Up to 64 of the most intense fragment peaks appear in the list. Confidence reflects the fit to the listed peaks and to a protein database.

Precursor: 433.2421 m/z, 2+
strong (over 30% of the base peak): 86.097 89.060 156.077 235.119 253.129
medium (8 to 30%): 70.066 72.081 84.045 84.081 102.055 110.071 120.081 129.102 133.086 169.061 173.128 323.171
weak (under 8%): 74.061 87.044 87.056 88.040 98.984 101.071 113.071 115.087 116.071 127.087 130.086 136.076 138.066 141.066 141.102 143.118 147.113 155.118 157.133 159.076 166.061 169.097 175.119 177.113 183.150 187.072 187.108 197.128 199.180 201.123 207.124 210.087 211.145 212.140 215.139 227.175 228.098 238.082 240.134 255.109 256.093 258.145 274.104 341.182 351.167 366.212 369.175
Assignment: EGSLLLPH, weak; else EGSILLPH, weak
The sequence fits with Ile and with Leu.
Identified fragments, assuming the first: 70.066 Imm-P, 84.045 Imm-E-18, 86.097 Imm-L/I, 102.055 a1, 110.071 Imm-H, 138.066 y1-18, 156.077 y1, 159.076 a2, 169.061 b2-18, 173.128 internal SL-28, 183.150 internal LP-28, 187.072 b2, 199.180 internal LL-28, 201.123 internal SL, 211.145 internal LP, 227.175 internal LL, 235.119 y2-18, 240.134 internal GSL-18, 253.129 y2, 256.093 b3-18, 258.145 internal GSL, 274.104 b3, 366.212 y3, 369.175 b4-18

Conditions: Digestion enzyme: trypsin. Note that fragmentation was by HCD.